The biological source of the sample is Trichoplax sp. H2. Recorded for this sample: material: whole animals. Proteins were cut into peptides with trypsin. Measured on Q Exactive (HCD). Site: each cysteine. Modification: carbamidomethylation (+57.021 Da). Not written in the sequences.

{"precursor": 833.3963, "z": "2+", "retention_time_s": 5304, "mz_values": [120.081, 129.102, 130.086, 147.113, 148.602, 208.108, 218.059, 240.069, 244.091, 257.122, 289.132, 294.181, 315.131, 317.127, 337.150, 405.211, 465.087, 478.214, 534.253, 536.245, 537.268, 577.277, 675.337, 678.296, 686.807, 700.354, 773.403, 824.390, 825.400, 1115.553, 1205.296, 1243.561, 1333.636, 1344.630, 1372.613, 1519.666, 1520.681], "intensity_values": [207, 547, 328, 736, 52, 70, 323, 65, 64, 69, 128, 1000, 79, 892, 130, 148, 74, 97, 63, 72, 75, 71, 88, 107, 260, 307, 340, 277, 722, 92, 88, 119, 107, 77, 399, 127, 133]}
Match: CGVLNRPCTANEFK
How sure: 99%
Error: +1.1 ppm
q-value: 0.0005
From protein: MAM domain-containing protein (TRIADDRAFT_64188, B3S5U0)
Residues: 4054-4067
Precursor neutral mass: 1664.778 Da
Order taken from the database: C1-G2, L4-R6, P7-A10
Fragment annotation:
* 120.081 = imm F
* 129.102 = y1-H2O
* 130.086 = y1-NH3
* 147.113 = y1
* 218.059 = b2
* 244.091 = internal NE
* 289.132 = a3
* 294.181 = y2
* 315.131 = internal ANE
* 317.127 = b3
* 405.211 = y3-H2O
* 537.268 = y4
* 675.337 = y11 2+
* 678.296 = b12-NH3 2+
* 686.807 = b12 2+
* 700.354 = b6
* 824.390 = precursor-H2O 2+
* 1243.561 = b11
* 1372.613 = b12
* 1519.666 = b13
* 1520.681 = b13 iso1